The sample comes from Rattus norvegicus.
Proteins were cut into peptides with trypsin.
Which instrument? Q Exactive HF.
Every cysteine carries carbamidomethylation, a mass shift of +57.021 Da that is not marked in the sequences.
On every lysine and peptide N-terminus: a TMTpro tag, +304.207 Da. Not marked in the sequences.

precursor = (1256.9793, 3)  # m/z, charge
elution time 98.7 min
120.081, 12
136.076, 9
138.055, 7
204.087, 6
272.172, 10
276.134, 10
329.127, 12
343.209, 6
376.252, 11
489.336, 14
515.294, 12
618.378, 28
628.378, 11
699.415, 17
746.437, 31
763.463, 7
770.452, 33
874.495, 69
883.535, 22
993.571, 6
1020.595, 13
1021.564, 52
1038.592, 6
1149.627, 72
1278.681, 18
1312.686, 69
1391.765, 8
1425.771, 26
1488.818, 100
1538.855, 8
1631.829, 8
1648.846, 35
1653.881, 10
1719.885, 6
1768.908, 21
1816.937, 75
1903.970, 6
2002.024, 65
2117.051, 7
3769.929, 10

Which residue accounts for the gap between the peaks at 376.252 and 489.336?
The gap equals 113.084 and corresponds to leucine or isoleucine (L/I), which has a residue mass of 113.084.

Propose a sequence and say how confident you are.
#1 ALEQQFQYILDDPSPACPLEEHLAALTAAPR	99%

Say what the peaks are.
1488.818 y14; 1816.937 y17; 1149.627 b7; 874.495 b5; 1312.686 b8; 1021.564 b6; 1648.846 y15; 770.452 y8; 746.437 b4; 618.378 b3; 1425.771 b9; 883.535 y9; 1768.908 b12; 1278.681 y12; 699.415 y7; 489.336 b2; 1020.595 y10; 329.127 PAC internal; 515.294 y5; 120.081 immonium F; 628.378 y6; 376.252 b1; 1653.881 b11; 276.134 QF internal; 272.172 y2; 136.076 immonium Y; 1538.855 b10; 1391.765 y13; 1631.829 y15-NH3; 343.209 y3; 1719.885 y16; 1903.970 y18; 993.571 a6

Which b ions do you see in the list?
b1, b2, b3, b4, b5, b6, b7, b8, b9, b10, b11 and b12.

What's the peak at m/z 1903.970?
Peak at m/z 1903.970, assigned y18: the last 18 residues (SPACPLEEHLAALTAAPR), charge 1+.

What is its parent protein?
Palmitoyl thioesterase CPT1C (Cpt1c, F1LN46), residues 356 to 386.

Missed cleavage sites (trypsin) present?
Missed cleavages: none.